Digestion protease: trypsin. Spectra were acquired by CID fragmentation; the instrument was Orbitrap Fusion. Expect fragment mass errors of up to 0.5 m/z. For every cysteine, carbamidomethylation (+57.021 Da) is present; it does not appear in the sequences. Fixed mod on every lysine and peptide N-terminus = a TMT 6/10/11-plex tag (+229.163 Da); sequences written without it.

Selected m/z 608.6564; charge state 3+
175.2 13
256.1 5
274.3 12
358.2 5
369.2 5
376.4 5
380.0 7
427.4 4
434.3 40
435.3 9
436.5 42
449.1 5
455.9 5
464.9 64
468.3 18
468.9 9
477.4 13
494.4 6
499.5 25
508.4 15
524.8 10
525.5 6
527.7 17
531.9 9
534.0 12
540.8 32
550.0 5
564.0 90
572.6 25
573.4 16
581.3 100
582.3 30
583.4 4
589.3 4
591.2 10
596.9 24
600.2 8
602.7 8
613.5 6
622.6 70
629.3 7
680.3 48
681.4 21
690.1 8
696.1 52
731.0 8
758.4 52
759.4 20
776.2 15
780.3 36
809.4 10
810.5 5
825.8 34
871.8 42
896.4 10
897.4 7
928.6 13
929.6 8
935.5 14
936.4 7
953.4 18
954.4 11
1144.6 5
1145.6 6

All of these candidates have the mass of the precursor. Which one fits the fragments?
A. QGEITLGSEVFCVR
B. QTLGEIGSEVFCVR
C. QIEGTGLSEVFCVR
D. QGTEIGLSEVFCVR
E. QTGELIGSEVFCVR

Result: B, QTLGEIGSEVFCVR.

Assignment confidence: high, 99%
Peak assignments: 175.2 (y1+), 256.1 (y2-H2O+), 274.3 (y2+), 358.2 (b1+), 434.3 (y3+), 435.3 (y3+ iso1), 436.5 (b6++), 455.9 (b7-H2O++), 464.9 (b7++), 468.3 (y8-H2O++), 477.4 (y8++), 499.5 (b8-H2O++), 508.4 (b8++), 524.8 (y9-H2O++), 534.0 (y9++), 564.0 (b9-H2O++), 581.3 (y4+), 582.3 (y4+ iso1), 589.3 (y10-H2O++), 602.7 (precursor-H2O+++), 613.5 (b10-H2O++), 622.6 (b10++), 629.3 (b4+), 680.3 (y5+), 681.4 (y5+ iso1), 696.1 (b11++), 758.4 (b5+), 759.4 (b5+ iso1), 776.2 (b12++), 809.4 (y6+), 810.5 (y6+ iso1), 825.8 (b13++), 896.4 (y7+), 897.4 (y7+ iso1), 928.6 (b7+), 929.6 (b7+ iso1), 953.4 (y8+), 954.4 (y8+ iso1), 1144.6 (b9+)